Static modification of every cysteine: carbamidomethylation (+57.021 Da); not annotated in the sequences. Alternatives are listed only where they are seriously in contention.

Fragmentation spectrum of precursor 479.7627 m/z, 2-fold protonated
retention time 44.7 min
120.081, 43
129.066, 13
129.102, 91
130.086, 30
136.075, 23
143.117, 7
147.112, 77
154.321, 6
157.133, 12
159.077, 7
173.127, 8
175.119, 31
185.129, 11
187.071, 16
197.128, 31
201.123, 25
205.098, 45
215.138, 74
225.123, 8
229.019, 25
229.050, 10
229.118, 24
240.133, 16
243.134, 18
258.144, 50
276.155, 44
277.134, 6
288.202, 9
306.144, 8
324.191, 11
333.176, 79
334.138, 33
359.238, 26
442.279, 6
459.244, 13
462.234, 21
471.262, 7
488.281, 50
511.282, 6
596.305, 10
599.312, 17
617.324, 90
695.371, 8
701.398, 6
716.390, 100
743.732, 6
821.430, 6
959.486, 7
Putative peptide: EIVEEAIR
Assignment confidence: 0.99
Modifications: none; Chemical formula: C41H71N11O15; Error: -2.4 ppm; Share of listed intensity explained: 34%; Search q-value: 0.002; From protein: Ectoderm-neural cortex protein 1 (ENC1, O14682); Species: Homo sapiens; Precursor neutral mass: 957.511 Da
Identified fragments:
120.081, 43 = unknown
129.066, 13 = unknown
129.102, 91 = unknown
130.086, 30 = unknown
136.075, 23 = unknown
143.117, 7 = unknown
147.112, 77 = unknown
154.321, 6 = unknown
157.133, 12 = unknown
159.077, 7 = unknown
173.127, 8 = unknown
175.119, 31 = y1
185.129, 11 = unknown
187.071, 16 = unknown
197.128, 31 = unknown
201.123, 25 = unknown
205.098, 45 = unknown
215.138, 74 = a2
225.123, 8 = b2-18
229.019, 25 = unknown
229.050, 10 = unknown
229.118, 24 = unknown
240.133, 16 = unknown
243.134, 18 = b2
258.144, 50 = unknown
276.155, 44 = unknown
277.134, 6 = unknown
288.202, 9 = y2
306.144, 8 = unknown
324.191, 11 = b3-18
333.176, 79 = unknown
334.138, 33 = unknown
359.238, 26 = y3
442.279, 6 = unknown
459.244, 13 = unknown
462.234, 21 = unknown
471.262, 7 = unknown
488.281, 50 = y4
511.282, 6 = unknown
596.305, 10 = unknown
599.312, 17 = y5-18
617.324, 90 = y5
695.371, 8 = unknown
701.398, 6 = unknown
716.390, 100 = y6
743.732, 6 = unknown
821.430, 6 = unknown
959.486, 7 = unknown

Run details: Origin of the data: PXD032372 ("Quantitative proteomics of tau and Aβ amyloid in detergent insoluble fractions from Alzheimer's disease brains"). Taxon: Homo sapiens. Conditions of this sample: material: frontal cortex; clinical group: Alzheimer's disease. Digestion enzyme: trypsin. Setup: Orbitrap Eclipse, HCD.